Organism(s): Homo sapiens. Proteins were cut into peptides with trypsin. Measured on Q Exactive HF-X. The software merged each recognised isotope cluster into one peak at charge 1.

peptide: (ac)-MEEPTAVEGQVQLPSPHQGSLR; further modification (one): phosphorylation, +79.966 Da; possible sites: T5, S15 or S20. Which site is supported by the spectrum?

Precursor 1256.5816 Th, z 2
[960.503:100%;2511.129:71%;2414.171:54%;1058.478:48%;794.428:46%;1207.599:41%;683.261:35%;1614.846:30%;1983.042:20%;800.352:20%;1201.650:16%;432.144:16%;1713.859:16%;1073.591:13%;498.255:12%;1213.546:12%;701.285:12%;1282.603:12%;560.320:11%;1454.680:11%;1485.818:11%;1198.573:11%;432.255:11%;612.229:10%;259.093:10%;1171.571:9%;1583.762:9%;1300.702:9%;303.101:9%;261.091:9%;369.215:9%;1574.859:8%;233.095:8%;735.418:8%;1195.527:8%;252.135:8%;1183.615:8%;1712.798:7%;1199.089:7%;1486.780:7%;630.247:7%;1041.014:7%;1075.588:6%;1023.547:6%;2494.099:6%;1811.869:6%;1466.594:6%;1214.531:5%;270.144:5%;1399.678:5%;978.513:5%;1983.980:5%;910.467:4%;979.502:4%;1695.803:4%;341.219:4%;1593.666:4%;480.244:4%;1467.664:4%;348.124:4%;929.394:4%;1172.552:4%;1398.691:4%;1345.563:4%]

S15 bears the modification, and the peptide is (ac)-MEEPTAVEGQVQLPS(ph)PHQGSLR. When tested against y4 at 432.255, y5 at 560.320 and y7 at 794.428, the placement at S15 holds and the placement at S20 does not. b7 at 800.352, y9 at 1058.478 and b11 at 1213.546 will fit S15 but will not fit T5.

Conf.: near certain, 99%
Fragment annotation: 252.135 = PTA-18 internal; 259.093 = EE internal; 270.144 = PTA internal; 303.101 = b2; 341.219 = VQL internal; 369.215 = PTAV internal; 432.144 = b3; 432.255 = y4; 498.255 = PTAVE internal; 560.320 = y5; 612.229 = b5-18; 630.247 = b5; 683.261 = b6-18; 701.285 = b6; 794.428 = y7; 800.352 = b7; 929.394 = b8; 960.503 = y9-98; 1041.014 = y19^2+; 1058.478 = y9; 1073.591 = y10-98; 1171.571 = y10; 1195.527 = b11-18; 1201.650 = y11-98; 1207.599 = p-98^2+; 1213.546 = b11; 1282.603 = y11-17; 1300.702 = y12-98; 1398.691 = y12; 1454.680 = b13; 1485.818 = y14-98; 1583.762 = y14; 1614.846 = y15-98; 1695.803 = y15-17; 1712.798 = y15; 1811.869 = y16; 1983.042 = y19-98; 1983.980 = y18